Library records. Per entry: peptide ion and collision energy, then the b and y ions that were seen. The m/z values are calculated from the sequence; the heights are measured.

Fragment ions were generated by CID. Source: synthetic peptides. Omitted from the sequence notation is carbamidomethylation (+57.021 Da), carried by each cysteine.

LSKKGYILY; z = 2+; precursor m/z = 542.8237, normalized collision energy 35
182.081: I = 12 [y1]
201.123: I = 7 [b2]
295.165: I = 25 [y2]
329.218: I = 2 [b3]
339.203: I = 1 [b6++]
378.718: I = 1 [y6++]
395.745: I = 7 [b7++]
408.249: I = 1 [y3]
452.287: I = 100 [b8++]
457.313: I = 3 [b4]
486.282: I = 22 [y8++]
514.335: I = 2 [b5]
571.313: I = 1 [y4]
628.334: I = 1 [y5]
677.398: I = 15 [b6]
756.429: I = 8 [y6]
790.482: I = 74 [b7]
884.524: I = 8 [y7]
903.566: I = 22 [b8]
971.556: I = 3 [y8]

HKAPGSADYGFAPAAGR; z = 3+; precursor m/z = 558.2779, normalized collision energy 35
169.103: I = 1 [b3++]
175.119: I = 1 [y1]
232.140: I = 1 [y2]
236.137: I = 13 [y5++]
266.161: I = 1 [b2]
271.656: I = 3 [y6++]
289.656: I = 1 [b6++]
303.178: I = 3 [y3]
325.174: I = 2 [b7++]
337.198: I = 1 [b3]
345.190: I = 1 [y7++]
373.701: I = 8 [y8++]
374.215: I = 8 [y4]
382.688: I = 27 [b8++]
455.233: I = 23 [y9++]
464.220: I = 44 [b9++]
471.267: I = 100 [y5]
491.272: I = 1 [b5]
492.730: I = 23 [b10++]
512.746: I = 1 [y10++]
542.305: I = 44 [y6]
548.265: I = 5 [y11++]
566.265: I = 11 [b11++]
578.305: I = 2 [b6]
601.783: I = 63 [b12++]
620.291: I = 1 [y13++]
649.342: I = 3 [b7]
650.309: I = 3 [b13++]
668.818: I = 3 [y14++]
689.373: I = 23 [y7]
704.336: I = 5 [y15++]
721.347: I = 4 [b15++]
746.394: I = 44 [y8]
764.369: I = 7 [b8]
768.384: I = 2 [y16++]
909.458: I = 10 [y9]
927.432: I = 2 [b9]
984.453: I = 4 [b10]
1024.485: I = 2 [y10]
1095.522: I = 1 [y11]
1131.522: I = 1 [b11]
1202.559: I = 3 [b12]

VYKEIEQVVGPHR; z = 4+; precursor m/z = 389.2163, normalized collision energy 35
137.082: I = 2 [y3+++]
156.593: I = 2 [y2++]
175.119: I = 12 [y1]
189.112: I = 1 [y5+++]
196.121: I = 1 [b3++]
205.119: I = 14 [y3++]
222.134: I = 1 [y6+++]
233.630: I = 35 [y4++]
260.642: I = 2 [b4++]
263.139: I = 26 [b2]
264.821: I = 4 [y7+++]
283.164: I = 54 [y5++]
312.178: I = 8 [y2]
317.184: I = 6 [b5++]
345.530: I = 9 [y9+++]
381.705: I = 9 [b6++]
388.544: I = 1 [y10+++]
391.234: I = 1 [b3]
396.727: I = 22 [y7++]
409.231: I = 32 [y3]
431.242: I = 5 [y11+++]
445.735: I = 22 [b7++]
460.582: I = 1 [b12+++]
461.249: I = 11 [y8++]
466.252: I = 100 [y4]
495.269: I = 22 [b8++]
517.791: I = 8 [y9++]
520.277: I = 5 [b4]
544.803: I = 1 [b9++]
565.320: I = 49 [y5]
573.314: I = 11 [b10++]
582.312: I = 33 [y10++]
633.361: I = 7 [b5]
646.359: I = 3 [y11++]
664.389: I = 8 [y6]
690.370: I = 1 [b12++]
762.403: I = 5 [b6]
792.448: I = 3 [y7]
890.462: I = 14 [b7]
921.490: I = 1 [y8]
989.530: I = 2 [b8]

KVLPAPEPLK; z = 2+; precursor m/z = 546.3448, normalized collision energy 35
228.171: I = 5 [b2]
260.197: I = 1 [y2]
292.176: I = 1 [y5++]
303.702: I = 1 [b6++]
327.695: I = 1 [y6++]
341.255: I = 22 [b3]
357.250: I = 12 [y3]
368.224: I = 1 [b7++]
376.221: I = 5 [y7++]
416.750: I = 1 [b8++]
432.763: I = 8 [y8++]
438.307: I = 1 [b4]
473.292: I = 1 [b9++]
482.297: I = 1 [y9++]
486.292: I = 1 [y4]
509.345: I = 3 [b5]
583.345: I = 8 [y5]
606.397: I = 1 [b6]
654.382: I = 3 [y6]
735.440: I = 12 [b7]
751.435: I = 100 [y7]
832.493: I = 1 [b8]
864.519: I = 44 [y8]
945.577: I = 7 [b9]
963.587: I = 27 [y9]

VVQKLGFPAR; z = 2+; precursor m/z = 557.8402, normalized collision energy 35
175.119: I = 8 [y1]
199.144: I = 7 [b2]
246.156: I = 1 [y2]
274.153: I = 1 [y5++]
313.205: I = 2 [b6++]
327.203: I = 18 [b3]
343.209: I = 20 [y3]
394.742: I = 9 [y7++]
435.266: I = 4 [b8++]
455.298: I = 11 [b4]
458.772: I = 23 [y8++]
490.277: I = 17 [y4]
547.299: I = 100 [y5]
568.382: I = 29 [b5]
625.403: I = 8 [b6]
660.383: I = 84 [y6]
772.472: I = 11 [b7]
788.478: I = 42 [y7]
869.524: I = 2 [b8]
916.536: I = 20 [y8]
940.561: I = 11 [b9]
1015.605: I = 1 [y9]

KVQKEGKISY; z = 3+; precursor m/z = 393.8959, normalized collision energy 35
182.081: I = 65 [y1]
228.171: I = 10 [b2]
242.666: I = 3 [b4++]
269.113: I = 11 [y2]
284.160: I = 13 [y5++]
307.187: I = 26 [b5++]
335.698: I = 14 [b6++]
348.682: I = 17 [y6++]
382.197: I = 88 [y3]
412.729: I = 10 [y7++]
456.287: I = 18 [b8++]
476.759: I = 23 [y8++]
484.324: I = 39 [b4]
499.803: I = 58 [b9++]
510.292: I = 4 [y4]
526.293: I = 100 [y9++]
567.314: I = 37 [y5]
613.367: I = 3 [b5]
670.388: I = 1 [b6]
696.356: I = 19 [y6]
824.451: I = 6 [y7]
952.510: I = 1 [y8]

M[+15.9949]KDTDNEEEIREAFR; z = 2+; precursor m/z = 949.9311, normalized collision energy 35
276.138: I = 1 [b2]
322.187: I = 1 [y2]
391.165: I = 2 [b3]
393.224: I = 7 [y3]
522.267: I = 7 [y4]
525.272: I = 4 [y8++]
554.709: I = 2 [b9++]
607.239: I = 11 [b5]
611.251: I = 1 [b10++]
646.815: I = 58 [y10++]
678.368: I = 2 [y5]
689.301: I = 1 [b11++]
704.329: I = 6 [y11++]
721.282: I = 5 [b6]
754.852: I = 100 [y12++]
791.452: I = 13 [y6]
812.366: I = 32 [y13++]
850.325: I = 6 [b7]
920.495: I = 12 [y7]
979.367: I = 3 [b8]
1049.537: I = 7 [y8]
1108.410: I = 3 [b9]
1178.580: I = 1 [y9]
1292.623: I = 24 [y10]
1506.638: I = 3 [b12]
1508.698: I = 1 [y12]
1577.675: I = 1 [b13]
1623.724: I = 2 [y13]
1724.743: I = 3 [b14]

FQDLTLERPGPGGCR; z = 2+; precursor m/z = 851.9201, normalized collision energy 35
276.134: I = 2 [b2]
335.150: I = 1 [y2]
391.161: I = 7 [b3]
392.171: I = 2 [y3]
428.714: I = 12 [y8++]
449.193: I = 1 [y4]
493.235: I = 2 [y9++]
502.264: I = 1 [b8++]
504.245: I = 2 [b4]
546.245: I = 5 [y5]
549.777: I = 3 [y10++]
550.790: I = 1 [b9++]
579.301: I = 1 [b10++]
600.301: I = 3 [y11++]
603.267: I = 4 [y6]
605.293: I = 2 [b5]
656.843: I = 100 [y12++]
700.320: I = 51 [y7]
714.357: I = 8 [y13++]
718.377: I = 2 [b6]
764.864: I = 2 [b14++]
778.386: I = 4 [y14++]
847.420: I = 1 [b7]
856.421: I = 1 [y8]
985.463: I = 2 [y9]
1003.521: I = 18 [b8]
1098.547: I = 1 [y10]
1100.573: I = 1 [b9]
1157.595: I = 3 [b10]
1199.595: I = 1 [y11]
1254.648: I = 1 [b11]
1311.669: I = 1 [b12]
1312.679: I = 1 [y12]
1368.691: I = 2 [b13]
1427.706: I = 1 [y13]
1528.721: I = 3 [b14]
1555.765: I = 1 [y14]

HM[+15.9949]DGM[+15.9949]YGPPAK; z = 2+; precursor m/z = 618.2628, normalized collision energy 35
235.142: I = 1 [y5++]
285.102: I = 22 [b2]
315.203: I = 7 [y3]
384.128: I = 1 [b6++]
390.191: I = 1 [y7++]
400.129: I = 16 [b3]
412.255: I = 38 [y4]
412.639: I = 38 [b7++]
457.150: I = 1 [b4]
461.165: I = 10 [b8++]
469.277: I = 25 [y5]
509.691: I = 3 [b9++]
545.210: I = 9 [b10++]
549.733: I = 39 [y10++]
604.185: I = 5 [b5]
632.340: I = 9 [y6]
767.249: I = 15 [b6]
779.376: I = 3 [y7]
824.270: I = 44 [b7]
836.397: I = 47 [y8]
921.323: I = 6 [b8]
951.424: I = 100 [y9]
1089.413: I = 13 [b10]
1098.459: I = 50 [y10]

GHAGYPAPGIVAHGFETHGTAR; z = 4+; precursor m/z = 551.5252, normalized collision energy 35
175.119: I = 1 [y1]
181.100: I = 1 [y5+++]
195.088: I = 8 [b2]
202.616: I = 1 [y4++]
246.156: I = 1 [y2]
266.125: I = 4 [b3]
271.146: I = 1 [y5++]
292.135: I = 9 [b6++]
321.670: I = 9 [y6++]
323.146: I = 2 [b4]
327.653: I = 4 [b7++]
347.204: I = 1 [y3]
371.513: I = 4 [y10+++]
376.180: I = 1 [b8++]
386.191: I = 2 [y7++]
395.192: I = 4 [y11+++]
404.225: I = 10 [y4]
404.690: I = 10 [b9++]
410.212: I = 1 [b13+++]
428.214: I = 6 [y12+++]
459.725: I = 3 [y8++]
461.233: I = 5 [b10++]
465.909: I = 3 [y13+++]
478.242: I = 2 [b15+++]
484.916: I = 1 [y14+++]
486.210: I = 16 [b5]
488.236: I = 8 [y9++]
510.767: I = 4 [b11++]
517.267: I = 100 [y15+++]
521.256: I = 2 [b16+++]
540.946: I = 1 [y16+++]
541.284: I = 3 [y5]
546.285: I = 1 [b12++]
573.297: I = 43 [y17+++]
583.262: I = 1 [b6]
592.284: I = 14 [y11++]
600.625: I = 4 [b18+++]
614.815: I = 2 [b13++]
627.652: I = 6 [y18+++]
641.818: I = 19 [y12++]
642.332: I = 19 [y6]
643.325: I = 3 [b14++]
653.315: I = 1 [b20+++]
654.299: I = 25 [b7]
670.338: I = 11 [y20+++]
698.360: I = 4 [y13++]
716.860: I = 1 [b15++]
726.871: I = 15 [y14++]
751.352: I = 1 [b8]
771.374: I = 1 [y7]
775.397: I = 64 [y15++]
781.381: I = 5 [b16++]
808.374: I = 4 [b9]
810.916: I = 3 [y16++]
859.442: I = 24 [y17++]
900.434: I = 1 [b18++]
918.443: I = 1 [y8]
921.458: I = 3 [b10]
928.945: I = 1 [b19++]
969.484: I = 1 [y19++]
975.464: I = 2 [y9]
1020.526: I = 1 [b11]
1091.563: I = 1 [b12]
1112.523: I = 1 [y10]
1183.560: I = 1 [y11]
1228.622: I = 1 [b13]

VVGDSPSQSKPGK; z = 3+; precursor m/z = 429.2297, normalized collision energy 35
147.113: I = 1 [y1]
199.144: I = 100 [b2]
204.134: I = 1 [y2]
215.145: I = 1 [y4++]
256.166: I = 3 [b3]
258.661: I = 1 [y5++]
301.187: I = 8 [y3]
322.690: I = 1 [y6++]
366.206: I = 1 [y7++]
371.193: I = 5 [b4]
414.732: I = 13 [y8++]
429.282: I = 1 [y4]
458.225: I = 1 [b5]
458.248: I = 64 [y9++]
493.251: I = 1 [b10++]
515.762: I = 7 [y10++]
516.314: I = 11 [y5]
555.277: I = 1 [b6]
570.288: I = 1 [b12++]
593.807: I = 85 [y12++]
642.309: I = 1 [b7]
644.373: I = 1 [y6]
731.405: I = 1 [y7]
770.368: I = 1 [b8]
828.457: I = 1 [y8]
857.400: I = 1 [b9]
915.489: I = 1 [y9]
985.495: I = 1 [b10]